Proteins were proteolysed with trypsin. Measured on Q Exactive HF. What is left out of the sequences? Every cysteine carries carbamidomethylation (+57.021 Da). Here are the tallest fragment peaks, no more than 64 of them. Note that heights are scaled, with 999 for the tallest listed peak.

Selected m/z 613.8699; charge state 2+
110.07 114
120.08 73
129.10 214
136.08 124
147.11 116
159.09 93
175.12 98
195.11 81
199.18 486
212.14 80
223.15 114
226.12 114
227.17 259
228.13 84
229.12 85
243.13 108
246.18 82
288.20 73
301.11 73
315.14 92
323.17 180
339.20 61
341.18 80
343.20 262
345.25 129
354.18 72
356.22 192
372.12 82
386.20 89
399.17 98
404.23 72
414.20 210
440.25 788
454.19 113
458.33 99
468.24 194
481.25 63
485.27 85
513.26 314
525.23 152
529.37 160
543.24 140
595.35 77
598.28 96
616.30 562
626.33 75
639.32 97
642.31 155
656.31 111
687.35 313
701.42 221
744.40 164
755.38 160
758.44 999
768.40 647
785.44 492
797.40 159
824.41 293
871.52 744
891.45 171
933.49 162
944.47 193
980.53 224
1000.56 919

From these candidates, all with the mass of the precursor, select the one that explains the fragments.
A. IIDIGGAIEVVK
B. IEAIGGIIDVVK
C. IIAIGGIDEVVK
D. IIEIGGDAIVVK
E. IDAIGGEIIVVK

(D)

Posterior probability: 0.99
Ion assignments: 147.11 y1; 246.18 y2; 345.25 y3; 458.33 y4; 529.37 y5; 701.42 y7; 758.44 y8; 871.52 y9; 1000.56 y10; 227.17 b2; 356.22 b3; 129.10 y1-H2O; 199.18 a2; 228.13 internal IGG; 301.11 internal GGDA